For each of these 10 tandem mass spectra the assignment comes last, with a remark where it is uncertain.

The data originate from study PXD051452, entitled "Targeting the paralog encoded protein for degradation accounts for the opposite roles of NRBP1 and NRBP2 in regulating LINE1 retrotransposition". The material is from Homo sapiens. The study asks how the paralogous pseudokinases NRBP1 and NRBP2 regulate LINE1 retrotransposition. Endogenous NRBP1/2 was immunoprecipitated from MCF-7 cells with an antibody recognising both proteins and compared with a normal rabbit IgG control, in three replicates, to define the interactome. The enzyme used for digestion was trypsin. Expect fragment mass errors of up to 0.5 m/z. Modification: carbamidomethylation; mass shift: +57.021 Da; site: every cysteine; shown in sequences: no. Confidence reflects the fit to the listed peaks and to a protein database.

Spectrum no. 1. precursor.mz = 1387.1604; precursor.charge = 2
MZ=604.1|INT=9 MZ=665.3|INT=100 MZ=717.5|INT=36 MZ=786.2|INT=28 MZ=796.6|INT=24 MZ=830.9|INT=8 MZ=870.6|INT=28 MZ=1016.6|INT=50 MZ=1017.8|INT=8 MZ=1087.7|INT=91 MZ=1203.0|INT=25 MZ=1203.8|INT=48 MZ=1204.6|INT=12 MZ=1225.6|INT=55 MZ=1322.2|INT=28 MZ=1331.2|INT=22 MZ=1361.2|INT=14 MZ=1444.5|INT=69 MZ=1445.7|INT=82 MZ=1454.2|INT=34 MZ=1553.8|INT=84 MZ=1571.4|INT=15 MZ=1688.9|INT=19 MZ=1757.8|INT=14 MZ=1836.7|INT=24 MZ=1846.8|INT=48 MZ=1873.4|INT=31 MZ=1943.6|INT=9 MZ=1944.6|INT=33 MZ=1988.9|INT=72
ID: [+26.0157]-LQM[+15.9949]EAGLCEEQLNQADALLQSDVR (doubtful)
Precursor neutral mass: 2772.306 Da
Fragment matches: 604.1 y5 | 665.3 y12^2+ | 717.5 y6 | 786.2 y14^2+ | 1016.6 y9 | 1087.7 y10 | 1203.8 b10 | 1204.6 b10 isotope | 1444.5 b12 | 1757.8 b15 | 1943.6 b17 | 1988.9 y17

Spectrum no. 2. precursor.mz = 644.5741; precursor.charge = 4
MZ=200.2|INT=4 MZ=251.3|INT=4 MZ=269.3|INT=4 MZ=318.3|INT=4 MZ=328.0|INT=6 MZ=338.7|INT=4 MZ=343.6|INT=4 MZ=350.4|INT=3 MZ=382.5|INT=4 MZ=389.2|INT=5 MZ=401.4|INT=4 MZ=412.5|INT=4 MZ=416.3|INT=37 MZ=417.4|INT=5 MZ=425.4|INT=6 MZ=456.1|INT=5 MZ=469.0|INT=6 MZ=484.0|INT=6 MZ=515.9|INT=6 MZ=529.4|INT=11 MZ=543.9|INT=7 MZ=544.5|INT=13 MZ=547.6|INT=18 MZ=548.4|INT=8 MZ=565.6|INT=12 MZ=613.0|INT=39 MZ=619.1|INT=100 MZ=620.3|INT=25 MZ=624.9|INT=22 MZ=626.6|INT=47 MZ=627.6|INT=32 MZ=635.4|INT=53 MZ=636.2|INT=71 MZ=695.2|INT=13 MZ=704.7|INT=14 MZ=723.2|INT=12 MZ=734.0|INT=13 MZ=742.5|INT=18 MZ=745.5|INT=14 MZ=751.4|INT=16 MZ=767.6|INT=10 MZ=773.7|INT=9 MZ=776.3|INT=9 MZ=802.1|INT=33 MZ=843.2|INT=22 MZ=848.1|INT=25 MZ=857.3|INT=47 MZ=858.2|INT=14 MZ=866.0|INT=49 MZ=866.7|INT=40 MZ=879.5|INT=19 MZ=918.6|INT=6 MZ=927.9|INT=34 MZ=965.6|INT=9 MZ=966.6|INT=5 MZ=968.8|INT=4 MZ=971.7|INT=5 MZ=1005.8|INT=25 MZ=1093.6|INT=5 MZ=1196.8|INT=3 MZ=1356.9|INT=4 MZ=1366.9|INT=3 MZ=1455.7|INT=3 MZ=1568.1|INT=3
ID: [+26.0157]-HSSSPLSPGGPTHLTKPTTTSSSER (doubtful)
Precursor neutral mass: 2574.267 Da
Fragment matches: 251.3 b2 | 318.3 b6^2+ | 547.6 y10^2+ | 619.1 y18^3+ | 635.4 b6 | 723.2 y13^2+ | 767.6 y7 | 773.7 y14^2+ | 918.6 y18-H2O^2+ | 927.9 y18^2+ | 965.6 y9 | 966.6 y9 isotope | 1005.8 b20^2+ | 1093.6 y10

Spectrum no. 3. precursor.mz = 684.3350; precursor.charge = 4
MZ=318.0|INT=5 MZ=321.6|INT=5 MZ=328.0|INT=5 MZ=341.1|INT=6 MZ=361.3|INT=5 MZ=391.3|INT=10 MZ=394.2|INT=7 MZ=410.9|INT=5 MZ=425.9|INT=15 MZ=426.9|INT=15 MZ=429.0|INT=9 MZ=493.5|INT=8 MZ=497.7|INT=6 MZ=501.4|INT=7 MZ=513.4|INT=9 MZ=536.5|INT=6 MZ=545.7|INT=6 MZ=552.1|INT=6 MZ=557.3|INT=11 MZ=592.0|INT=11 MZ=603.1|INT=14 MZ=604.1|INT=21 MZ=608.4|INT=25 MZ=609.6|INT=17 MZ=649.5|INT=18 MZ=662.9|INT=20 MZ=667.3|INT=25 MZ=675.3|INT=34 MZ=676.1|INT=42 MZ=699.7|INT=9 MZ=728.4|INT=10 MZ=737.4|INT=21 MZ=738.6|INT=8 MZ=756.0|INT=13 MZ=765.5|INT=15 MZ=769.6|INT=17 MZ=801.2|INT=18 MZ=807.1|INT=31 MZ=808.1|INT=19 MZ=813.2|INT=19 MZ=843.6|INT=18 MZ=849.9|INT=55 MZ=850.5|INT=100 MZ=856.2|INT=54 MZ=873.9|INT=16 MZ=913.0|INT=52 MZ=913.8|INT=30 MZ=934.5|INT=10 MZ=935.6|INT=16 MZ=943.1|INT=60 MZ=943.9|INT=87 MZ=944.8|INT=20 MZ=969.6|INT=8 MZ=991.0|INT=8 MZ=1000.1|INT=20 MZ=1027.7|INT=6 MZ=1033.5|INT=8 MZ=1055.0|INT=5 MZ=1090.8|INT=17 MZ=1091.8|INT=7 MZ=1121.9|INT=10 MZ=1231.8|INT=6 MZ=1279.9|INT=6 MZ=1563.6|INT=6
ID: AVEEKIEW[+3.9949]LESHQDADIEDFKAK (fairly confident)
Modifications: oxidation to kynurenine on W8; Formula: C120H184N30O43; Calculated mass: 2733.3134 Da; Precursor mass error: -0.9 ppm; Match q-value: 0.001; Precursor neutral mass: 2733.311 Da
Fragment matches: 425.9 y7^2+ | 493.5 y4 | 552.1 b9^2+ | 557.3 b5 | 608.4 y5 | 728.4 b12^2+ | 737.4 y6 | 769.6 y19^3+ | 849.9 b14^2+ | 850.5 y7 | 873.9 y15^2+ | 943.1 b16^2+ | 1033.5 y17^2+ | 1055.0 b18-H2O^2+ | 1121.9 b19^2+ | 1231.8 b10

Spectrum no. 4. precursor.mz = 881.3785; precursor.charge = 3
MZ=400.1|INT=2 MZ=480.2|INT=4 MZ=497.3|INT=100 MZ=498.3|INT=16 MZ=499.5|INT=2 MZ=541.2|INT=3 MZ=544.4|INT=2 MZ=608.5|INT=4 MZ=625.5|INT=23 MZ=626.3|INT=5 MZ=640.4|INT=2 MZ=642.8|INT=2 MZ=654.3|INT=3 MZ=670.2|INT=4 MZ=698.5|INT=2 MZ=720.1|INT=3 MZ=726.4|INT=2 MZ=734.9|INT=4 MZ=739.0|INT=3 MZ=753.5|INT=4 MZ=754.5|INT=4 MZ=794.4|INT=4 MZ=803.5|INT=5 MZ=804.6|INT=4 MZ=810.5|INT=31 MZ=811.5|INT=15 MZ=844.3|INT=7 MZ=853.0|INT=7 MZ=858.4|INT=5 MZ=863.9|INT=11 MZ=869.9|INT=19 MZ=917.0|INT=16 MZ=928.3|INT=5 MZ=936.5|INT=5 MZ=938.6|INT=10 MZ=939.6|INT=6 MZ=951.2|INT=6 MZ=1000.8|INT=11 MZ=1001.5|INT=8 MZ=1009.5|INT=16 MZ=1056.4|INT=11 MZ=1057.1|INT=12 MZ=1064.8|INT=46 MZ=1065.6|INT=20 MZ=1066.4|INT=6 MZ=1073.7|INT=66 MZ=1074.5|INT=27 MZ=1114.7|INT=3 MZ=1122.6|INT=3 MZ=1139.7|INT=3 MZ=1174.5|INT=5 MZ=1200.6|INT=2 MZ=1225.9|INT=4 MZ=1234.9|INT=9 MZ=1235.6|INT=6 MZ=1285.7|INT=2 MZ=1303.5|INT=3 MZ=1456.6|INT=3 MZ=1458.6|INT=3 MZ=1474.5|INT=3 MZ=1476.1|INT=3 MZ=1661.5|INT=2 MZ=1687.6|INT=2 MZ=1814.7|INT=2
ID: E[+14.0157]DGNEEDKENQGDETQGQQPPQR (doubtful) or EDGNE[+14.0157]EDKENQGDETQGQQPPQR (doubtful) or ED[+14.0157]GNEEDKENQGDETQGQQPPQR (doubtful) or EDGNEE[+14.0157]DKENQGDETQGQQPPQR (doubtful)
The site of the modification is ambiguous.
Precursor neutral mass: 2641.114 Da
Fragment matches under the best match: 480.2 y4-NH3 | 497.3 y4 | 498.3 y4 isotope | 541.2 b5-H2O | 625.5 y5 | 626.3 y5 isotope | 670.2 b6-H2O | 734.9 y13^2+ | 753.5 y6 | 803.5 b7 | 810.5 y7 | 811.5 y7 isotope | 853.0 b15^2+ | 917.0 b16^2+ | 936.5 b17-H2O^2+ | 938.6 y8 | 939.6 y8 isotope | 1000.8 b18-H2O^2+ | 1009.5 b18^2+ | 1064.8 b19-H2O^2+ | 1073.7 b19^2+ | 1174.5 b10 | 1234.9 b22^2+ | 1285.7 b11-NH3 | 1456.6 b13-H2O | 1474.5 b13 | 1814.7 b16-H2O

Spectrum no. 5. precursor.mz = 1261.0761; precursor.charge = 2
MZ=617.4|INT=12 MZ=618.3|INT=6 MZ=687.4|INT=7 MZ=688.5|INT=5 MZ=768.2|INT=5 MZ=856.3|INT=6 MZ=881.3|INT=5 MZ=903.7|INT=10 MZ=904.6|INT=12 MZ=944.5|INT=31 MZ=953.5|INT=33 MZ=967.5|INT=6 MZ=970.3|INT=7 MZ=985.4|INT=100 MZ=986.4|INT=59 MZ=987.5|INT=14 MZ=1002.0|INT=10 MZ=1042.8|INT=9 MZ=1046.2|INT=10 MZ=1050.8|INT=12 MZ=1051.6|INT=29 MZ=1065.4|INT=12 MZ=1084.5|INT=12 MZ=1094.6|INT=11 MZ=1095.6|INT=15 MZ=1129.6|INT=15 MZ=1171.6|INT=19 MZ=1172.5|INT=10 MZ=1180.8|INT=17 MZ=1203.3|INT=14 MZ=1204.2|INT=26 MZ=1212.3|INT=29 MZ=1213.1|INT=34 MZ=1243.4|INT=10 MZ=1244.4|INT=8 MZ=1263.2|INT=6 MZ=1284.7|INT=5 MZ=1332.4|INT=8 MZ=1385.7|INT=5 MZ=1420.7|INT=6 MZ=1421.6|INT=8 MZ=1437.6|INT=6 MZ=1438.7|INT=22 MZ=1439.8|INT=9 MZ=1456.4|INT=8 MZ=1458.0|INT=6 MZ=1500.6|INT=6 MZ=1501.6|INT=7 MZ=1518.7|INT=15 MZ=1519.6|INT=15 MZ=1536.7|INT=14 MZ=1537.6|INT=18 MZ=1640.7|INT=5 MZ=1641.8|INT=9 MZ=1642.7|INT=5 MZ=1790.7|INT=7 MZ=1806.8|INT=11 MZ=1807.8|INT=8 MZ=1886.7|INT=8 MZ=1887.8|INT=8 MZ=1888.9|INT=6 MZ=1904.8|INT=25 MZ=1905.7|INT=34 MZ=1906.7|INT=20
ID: no peptide assigned
Precursor neutral mass: 2520.138 Da

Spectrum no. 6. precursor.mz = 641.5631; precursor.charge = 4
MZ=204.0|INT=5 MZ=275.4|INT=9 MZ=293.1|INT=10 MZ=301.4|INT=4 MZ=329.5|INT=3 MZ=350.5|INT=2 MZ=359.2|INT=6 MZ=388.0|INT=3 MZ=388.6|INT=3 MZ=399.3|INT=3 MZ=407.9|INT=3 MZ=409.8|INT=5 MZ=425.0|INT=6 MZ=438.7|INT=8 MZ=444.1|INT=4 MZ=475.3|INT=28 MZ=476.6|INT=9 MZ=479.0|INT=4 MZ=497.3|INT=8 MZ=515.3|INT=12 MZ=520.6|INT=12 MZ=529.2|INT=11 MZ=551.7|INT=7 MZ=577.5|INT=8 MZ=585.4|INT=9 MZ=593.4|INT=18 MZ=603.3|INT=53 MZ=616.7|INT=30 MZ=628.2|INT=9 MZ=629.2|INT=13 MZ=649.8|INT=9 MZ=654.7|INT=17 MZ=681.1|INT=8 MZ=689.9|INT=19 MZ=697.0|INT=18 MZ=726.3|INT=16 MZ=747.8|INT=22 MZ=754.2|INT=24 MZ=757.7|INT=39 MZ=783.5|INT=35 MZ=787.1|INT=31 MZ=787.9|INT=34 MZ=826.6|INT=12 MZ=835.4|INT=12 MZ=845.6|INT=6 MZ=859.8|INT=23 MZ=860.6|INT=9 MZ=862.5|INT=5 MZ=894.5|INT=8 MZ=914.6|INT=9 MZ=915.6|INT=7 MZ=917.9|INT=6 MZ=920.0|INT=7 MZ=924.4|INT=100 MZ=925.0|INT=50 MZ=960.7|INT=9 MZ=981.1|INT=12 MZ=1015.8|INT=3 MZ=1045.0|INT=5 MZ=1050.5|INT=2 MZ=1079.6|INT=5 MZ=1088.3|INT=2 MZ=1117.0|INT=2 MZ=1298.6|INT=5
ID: SRAEAESM[+31.9898]YQIKYEELQSLAGK (fairly confident)
Modifications: dioxidation on M8; Formula: C109H175N29O40S; Calculated mass: 2562.2272 Da; Precursor mass error: -1.5 ppm; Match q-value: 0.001; Precursor neutral mass: 2562.223 Da
Fragment matches: 204.0 y2 | 275.4 y3 | 444.1 b4 | 475.3 y5 | 476.6 b12^3+ | 515.3 b5 | 529.2 b9^2+ | 585.4 y6-H2O | 593.4 b10^2+ | 603.3 y6 | 616.7 b15^3+ | 649.8 b11^2+ | 654.7 b16^3+ | 689.9 y12^2+ | 726.3 b18^3+ | 754.2 y13^2+ | 835.4 y14^2+ | 845.6 y8 | 859.8 b14^2+ | 894.5 b8 | 924.4 b15^2+ | 960.7 y16^2+ | 981.1 b16^2+ | 1045.0 b17^2+ | 1079.6 b18-H2O^2+ | 1298.6 b11

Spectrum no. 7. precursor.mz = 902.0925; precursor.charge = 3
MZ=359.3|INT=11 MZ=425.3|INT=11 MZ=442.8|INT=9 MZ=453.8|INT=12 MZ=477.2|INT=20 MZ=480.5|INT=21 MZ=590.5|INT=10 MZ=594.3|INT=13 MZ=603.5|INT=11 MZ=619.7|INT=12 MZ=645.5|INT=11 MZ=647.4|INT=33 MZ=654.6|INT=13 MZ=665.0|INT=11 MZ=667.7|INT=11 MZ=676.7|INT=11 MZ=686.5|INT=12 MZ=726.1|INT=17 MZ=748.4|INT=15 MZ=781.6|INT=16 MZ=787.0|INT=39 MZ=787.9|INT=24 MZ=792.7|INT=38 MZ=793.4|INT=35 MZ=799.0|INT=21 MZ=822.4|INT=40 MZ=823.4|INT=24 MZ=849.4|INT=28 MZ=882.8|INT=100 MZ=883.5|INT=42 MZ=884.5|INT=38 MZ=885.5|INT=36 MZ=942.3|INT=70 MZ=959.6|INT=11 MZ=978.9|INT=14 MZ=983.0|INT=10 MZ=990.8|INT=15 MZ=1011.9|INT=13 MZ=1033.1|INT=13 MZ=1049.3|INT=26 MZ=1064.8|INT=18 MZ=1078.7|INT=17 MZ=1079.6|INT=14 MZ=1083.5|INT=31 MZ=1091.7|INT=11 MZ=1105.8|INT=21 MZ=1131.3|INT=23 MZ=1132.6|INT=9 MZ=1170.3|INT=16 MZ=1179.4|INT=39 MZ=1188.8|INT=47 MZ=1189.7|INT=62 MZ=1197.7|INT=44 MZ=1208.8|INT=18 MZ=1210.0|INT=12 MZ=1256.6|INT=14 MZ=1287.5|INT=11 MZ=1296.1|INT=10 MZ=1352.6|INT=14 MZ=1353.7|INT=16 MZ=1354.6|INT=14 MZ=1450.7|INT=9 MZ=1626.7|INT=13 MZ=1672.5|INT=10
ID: not identified
Precursor neutral mass: 2703.256 Da

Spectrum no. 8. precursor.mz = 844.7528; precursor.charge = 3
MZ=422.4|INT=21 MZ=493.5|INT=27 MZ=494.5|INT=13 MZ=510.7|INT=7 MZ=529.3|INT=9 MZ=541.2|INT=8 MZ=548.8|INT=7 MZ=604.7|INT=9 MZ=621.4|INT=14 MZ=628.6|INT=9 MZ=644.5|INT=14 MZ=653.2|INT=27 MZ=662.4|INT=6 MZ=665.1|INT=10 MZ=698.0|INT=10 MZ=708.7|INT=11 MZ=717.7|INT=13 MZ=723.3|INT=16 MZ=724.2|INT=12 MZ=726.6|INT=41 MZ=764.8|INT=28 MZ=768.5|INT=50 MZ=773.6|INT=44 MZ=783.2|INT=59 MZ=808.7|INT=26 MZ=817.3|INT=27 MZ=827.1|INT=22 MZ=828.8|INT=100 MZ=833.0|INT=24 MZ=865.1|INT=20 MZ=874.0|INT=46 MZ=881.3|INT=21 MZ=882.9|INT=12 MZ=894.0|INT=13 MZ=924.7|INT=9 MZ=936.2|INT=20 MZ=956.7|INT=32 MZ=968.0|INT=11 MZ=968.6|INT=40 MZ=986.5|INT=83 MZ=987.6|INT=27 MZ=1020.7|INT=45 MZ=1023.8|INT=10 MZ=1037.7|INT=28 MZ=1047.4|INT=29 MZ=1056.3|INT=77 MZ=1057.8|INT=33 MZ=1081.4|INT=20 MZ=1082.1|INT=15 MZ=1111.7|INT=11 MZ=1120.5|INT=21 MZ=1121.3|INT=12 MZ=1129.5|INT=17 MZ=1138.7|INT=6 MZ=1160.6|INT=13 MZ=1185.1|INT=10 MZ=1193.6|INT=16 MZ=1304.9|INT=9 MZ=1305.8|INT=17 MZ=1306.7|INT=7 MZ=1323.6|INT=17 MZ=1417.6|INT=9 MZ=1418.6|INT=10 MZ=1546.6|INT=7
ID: [+42.0106]-AVTGYKDPYTGQQISLFQAM[+15.9949]QK (leaning)
Precursor neutral mass: 2531.237 Da
Fragment matches: 422.4 y3 | 493.5 y4 | 541.2 y9^2+ | 621.4 y5 | 644.5 b6-H2O | 698.0 y12^2+ | 717.7 b13-H2O^2+ | 726.6 b13^2+ | 768.5 y6 | 783.2 b14^2+ | 936.2 y16^2+ | 956.7 b17^2+ | 968.6 y8 | 1020.7 b18^2+ | 1037.7 b9 | 1056.3 b19^2+ | 1138.7 b10 | 1160.6 y20^2+ | 1193.6 b21^2+ | 1323.6 b12

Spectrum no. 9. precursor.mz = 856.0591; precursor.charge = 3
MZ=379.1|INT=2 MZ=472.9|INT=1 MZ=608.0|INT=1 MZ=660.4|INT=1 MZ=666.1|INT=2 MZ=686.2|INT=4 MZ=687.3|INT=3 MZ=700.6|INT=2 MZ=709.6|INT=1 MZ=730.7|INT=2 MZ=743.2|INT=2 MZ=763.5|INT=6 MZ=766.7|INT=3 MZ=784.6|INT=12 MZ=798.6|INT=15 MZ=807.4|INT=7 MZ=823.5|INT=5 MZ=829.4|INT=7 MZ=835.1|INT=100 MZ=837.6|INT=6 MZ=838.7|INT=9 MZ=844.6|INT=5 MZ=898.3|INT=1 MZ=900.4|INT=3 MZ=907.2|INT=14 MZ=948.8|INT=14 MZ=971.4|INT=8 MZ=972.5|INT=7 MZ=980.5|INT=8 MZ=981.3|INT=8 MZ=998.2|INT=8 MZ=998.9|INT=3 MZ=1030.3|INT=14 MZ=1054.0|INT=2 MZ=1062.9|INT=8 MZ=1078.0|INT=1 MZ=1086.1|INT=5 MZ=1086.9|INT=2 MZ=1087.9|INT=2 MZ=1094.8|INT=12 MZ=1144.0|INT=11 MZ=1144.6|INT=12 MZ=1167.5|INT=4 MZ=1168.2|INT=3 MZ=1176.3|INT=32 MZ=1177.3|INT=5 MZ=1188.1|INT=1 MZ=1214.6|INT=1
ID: SQYEVM[+15.9949]AEQNRKDAEAW[+3.9949]FTSR (leaning)
Precursor neutral mass: 2565.155 Da
Fragment matches: 743.2 y12^2+ | 784.6 y19^3+ | 798.6 b13^2+ | 900.4 y7 | 907.2 y15^2+ | 971.4 y8 | 980.5 y16^2+ | 1030.3 y17^2+ | 1094.8 y18^2+ | 1144.0 b19-H2O^2+ | 1176.3 y19^2+ | 1214.6 y10

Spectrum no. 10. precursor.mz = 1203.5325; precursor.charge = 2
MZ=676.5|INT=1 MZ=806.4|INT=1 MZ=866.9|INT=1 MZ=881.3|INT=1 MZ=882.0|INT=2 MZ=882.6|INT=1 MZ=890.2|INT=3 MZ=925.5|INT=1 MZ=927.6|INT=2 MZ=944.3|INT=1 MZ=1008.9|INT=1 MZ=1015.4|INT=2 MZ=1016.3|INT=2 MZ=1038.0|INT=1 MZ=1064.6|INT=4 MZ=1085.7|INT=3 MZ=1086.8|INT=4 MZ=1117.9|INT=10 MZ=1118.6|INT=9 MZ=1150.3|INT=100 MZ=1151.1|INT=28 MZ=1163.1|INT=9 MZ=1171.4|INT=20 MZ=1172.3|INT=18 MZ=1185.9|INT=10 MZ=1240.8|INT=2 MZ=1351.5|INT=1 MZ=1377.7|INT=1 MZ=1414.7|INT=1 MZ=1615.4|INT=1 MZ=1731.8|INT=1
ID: unknown
Precursor neutral mass: 2405.050 Da